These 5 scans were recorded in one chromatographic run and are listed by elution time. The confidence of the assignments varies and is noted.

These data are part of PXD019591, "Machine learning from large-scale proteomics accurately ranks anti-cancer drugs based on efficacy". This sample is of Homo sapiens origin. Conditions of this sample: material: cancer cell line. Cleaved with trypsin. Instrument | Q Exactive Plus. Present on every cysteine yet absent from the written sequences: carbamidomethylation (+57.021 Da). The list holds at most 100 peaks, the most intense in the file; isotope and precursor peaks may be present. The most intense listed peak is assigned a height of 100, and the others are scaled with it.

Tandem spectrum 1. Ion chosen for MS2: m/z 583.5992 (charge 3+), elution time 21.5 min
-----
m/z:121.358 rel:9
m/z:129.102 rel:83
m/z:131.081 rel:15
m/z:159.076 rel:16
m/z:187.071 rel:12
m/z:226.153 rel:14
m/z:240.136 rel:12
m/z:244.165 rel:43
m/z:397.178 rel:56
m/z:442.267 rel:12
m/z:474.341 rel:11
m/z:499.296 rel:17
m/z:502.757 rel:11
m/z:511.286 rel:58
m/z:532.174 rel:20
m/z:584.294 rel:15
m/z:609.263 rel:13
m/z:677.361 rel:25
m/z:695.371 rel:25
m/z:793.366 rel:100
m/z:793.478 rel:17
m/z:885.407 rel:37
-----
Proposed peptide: SAKPNNSGEAPSS[Phospho]PTPK (prob. 80%) or SAKPNNSGEAPSSPT[Phospho]PK (prob. 5%)
Localization is not certain.
Protein: DNA ligase 3 (LIG3, P49916) | Residues: 230-246 | Taxon: Homo sapiens
Identified fragments under the best match: 244.165: y2; 442.267: y4; 609.263: y5; 397.178: y7²⁺; 159.076: b2; 885.407: b9; 129.102: y1-H2O; 226.153: y2-H2O; 511.286: y5-H3PO4; 695.371: y7-H3PO4; 131.081: a2; 187.071: internal GE

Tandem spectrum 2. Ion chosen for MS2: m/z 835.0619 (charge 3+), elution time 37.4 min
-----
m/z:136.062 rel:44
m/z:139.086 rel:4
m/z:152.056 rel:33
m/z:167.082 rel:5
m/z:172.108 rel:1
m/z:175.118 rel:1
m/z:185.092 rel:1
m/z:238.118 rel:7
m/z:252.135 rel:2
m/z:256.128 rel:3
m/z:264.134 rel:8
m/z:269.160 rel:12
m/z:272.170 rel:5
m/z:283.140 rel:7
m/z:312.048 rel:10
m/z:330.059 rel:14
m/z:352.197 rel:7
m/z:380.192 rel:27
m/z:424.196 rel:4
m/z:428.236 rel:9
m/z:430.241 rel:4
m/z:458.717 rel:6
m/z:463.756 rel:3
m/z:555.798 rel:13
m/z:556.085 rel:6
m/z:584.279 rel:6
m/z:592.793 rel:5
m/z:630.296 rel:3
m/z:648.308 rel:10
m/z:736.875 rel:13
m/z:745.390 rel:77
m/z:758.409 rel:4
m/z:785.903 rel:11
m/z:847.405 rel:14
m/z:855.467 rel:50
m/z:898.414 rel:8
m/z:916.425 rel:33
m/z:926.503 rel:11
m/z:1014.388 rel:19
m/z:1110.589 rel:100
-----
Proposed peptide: S[Phospho]PPTQHTGQPPGQPSAPSQLSAPR (prob. 85%) or SPPT[Phospho]QHTGQPPGQPSAPSQLSAPR (prob. 5%) or SPPTQHT[Phospho]GQPPGQPSAPSQLSAPR (prob. 5%)
Localization is not certain.
Cleavages seen: 9 of 23 | Protein: Rho GTPase-activating protein 17 (ARHGAP17, Q68EM7) | Residues: 676-699 | Taxon: Homo sapiens
Identified fragments under the best match: 175.118: y1; 272.170: y2; 172.108: y3²⁺; 430.241: y4; 758.409: y7; 855.467: y8; 428.236: y8²⁺; 926.503: y9; 463.756: y9²⁺; 1110.589: y11; 555.798: y11²⁺; 745.390: y15²⁺; 736.875: y15-NH3²⁺; 167.082: b2-H3PO4; 264.134: b3-H3PO4; 630.296: b6-H3PO4; 916.425: b9-H3PO4; 458.717: b9-H3PO4²⁺; 584.279: b12-H3PO4²⁺; 648.308: b13-H3PO4²⁺; 185.092: internal PS; 238.118: internal PSA-H2O; 252.135: internal PPG; 256.128: internal PSA; 283.140: internal GQP; 380.192: internal GQPP; 424.196: internal QHTG

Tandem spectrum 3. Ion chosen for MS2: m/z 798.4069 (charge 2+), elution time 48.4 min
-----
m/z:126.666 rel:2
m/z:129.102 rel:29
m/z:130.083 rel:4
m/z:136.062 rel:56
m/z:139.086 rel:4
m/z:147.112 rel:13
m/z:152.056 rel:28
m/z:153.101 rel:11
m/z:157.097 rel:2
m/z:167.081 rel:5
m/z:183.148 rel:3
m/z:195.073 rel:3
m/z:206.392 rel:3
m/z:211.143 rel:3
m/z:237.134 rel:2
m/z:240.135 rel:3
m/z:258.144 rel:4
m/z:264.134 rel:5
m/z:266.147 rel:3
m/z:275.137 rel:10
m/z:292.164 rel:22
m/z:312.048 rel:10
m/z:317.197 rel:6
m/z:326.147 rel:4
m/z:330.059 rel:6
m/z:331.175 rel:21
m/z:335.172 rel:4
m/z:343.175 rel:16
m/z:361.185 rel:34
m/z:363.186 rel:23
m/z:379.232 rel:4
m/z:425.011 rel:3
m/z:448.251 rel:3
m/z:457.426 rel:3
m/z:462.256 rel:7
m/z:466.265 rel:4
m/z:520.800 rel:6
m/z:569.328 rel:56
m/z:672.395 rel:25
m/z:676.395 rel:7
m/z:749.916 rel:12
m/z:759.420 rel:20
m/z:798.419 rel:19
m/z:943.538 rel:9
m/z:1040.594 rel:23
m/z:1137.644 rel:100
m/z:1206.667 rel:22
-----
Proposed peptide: KYS[Phospho]PPAISPLVSEK (prob. 99%)
Cleavages seen: 9 of 13 | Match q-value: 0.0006 | Protein: Ubiquitin carboxyl-terminal hydrolase 10 (USP10, Q14694) | Residues: 363-376 | Taxon: Homo sapiens
Identified fragments: 147.112: y1; 363.186: y3; 462.256: y4; 672.395: y6; 759.420: y7; 943.538: y9; 1040.594: y10; 520.800: y10²⁺; 1137.644: y11; 569.328: y11²⁺; 292.164: b2; 129.102: y1-H2O; 130.083: y1-NH3; 258.144: y2-H2O; 1206.667: y12-H3PO4; 275.137: b2-NH3; 361.185: b3-H3PO4; 183.148: internal PL-CO; 211.143: internal PL; 266.147: internal PPA; 379.232: internal PPAI; 466.265: internal PPAIS

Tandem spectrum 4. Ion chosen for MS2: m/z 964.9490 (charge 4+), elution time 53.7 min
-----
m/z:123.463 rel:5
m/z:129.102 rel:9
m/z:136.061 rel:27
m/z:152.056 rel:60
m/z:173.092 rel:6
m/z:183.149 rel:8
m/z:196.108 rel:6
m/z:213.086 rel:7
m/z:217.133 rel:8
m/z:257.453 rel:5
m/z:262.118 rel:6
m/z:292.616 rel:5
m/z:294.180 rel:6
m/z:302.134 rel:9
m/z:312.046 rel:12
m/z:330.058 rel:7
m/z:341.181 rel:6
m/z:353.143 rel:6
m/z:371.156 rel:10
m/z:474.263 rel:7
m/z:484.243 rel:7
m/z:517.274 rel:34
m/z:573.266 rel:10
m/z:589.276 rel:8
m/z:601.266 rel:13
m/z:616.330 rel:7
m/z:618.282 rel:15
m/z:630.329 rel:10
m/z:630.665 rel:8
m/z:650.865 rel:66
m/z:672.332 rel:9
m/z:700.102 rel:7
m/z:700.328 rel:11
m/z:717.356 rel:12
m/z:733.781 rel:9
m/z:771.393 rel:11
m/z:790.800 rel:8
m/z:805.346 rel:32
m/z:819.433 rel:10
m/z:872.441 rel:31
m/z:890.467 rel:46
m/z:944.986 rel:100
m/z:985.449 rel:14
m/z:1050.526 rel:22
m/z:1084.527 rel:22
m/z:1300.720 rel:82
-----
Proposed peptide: TAESVTS[Phospho]LPSQNN[Deamidated]GTTSPDPFESQPLTVASSKPSSAR (prob. 65%) or TAESVTS[Phospho]LPSQN[Deamidated]NGTTSPDPFESQPLTVASSKPSSAR (prob. 15%)
Identified fragments under the best match: 517.274: y5; 819.433: y8; 890.467: y9; 1300.720: y13; 650.865: y13²⁺; 944.986: y18²⁺; 630.329: y18³⁺; 173.092: b2; 302.134: b3; 589.276: b6; 371.156: b4-H2O; 771.393: b8-H3PO4; 213.086: internal PD; 630.665: y18³⁺ isotope

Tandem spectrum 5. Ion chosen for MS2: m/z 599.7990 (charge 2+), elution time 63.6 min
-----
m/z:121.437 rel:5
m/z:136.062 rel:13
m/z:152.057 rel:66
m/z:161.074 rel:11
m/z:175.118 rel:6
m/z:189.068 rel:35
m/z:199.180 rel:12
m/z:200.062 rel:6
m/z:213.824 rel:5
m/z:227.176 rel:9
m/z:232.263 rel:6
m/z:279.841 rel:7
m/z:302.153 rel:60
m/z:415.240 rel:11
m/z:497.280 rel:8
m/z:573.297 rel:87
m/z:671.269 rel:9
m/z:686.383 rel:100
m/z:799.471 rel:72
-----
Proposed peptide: GMILLS[Phospho]ELSR (prob. 75%) or GMILLSELS[Phospho]R (prob. 25%)
Localization is not certain.
Protein: Eukaryotic translation initiation factor 2 subunit 1 (EIF2S1, P05198) | Residues: 44-53 | Taxon: Homo sapiens
Identified fragments under the best match: 175.118: y1; 671.269: y5; 189.068: b2; 302.153: b3; 415.240: b4; 573.297: y5-H3PO4; 686.383: y6-H3PO4; 799.471: y7-H3PO4; 161.074: a2; 199.180: internal IL-CO; 227.176: internal IL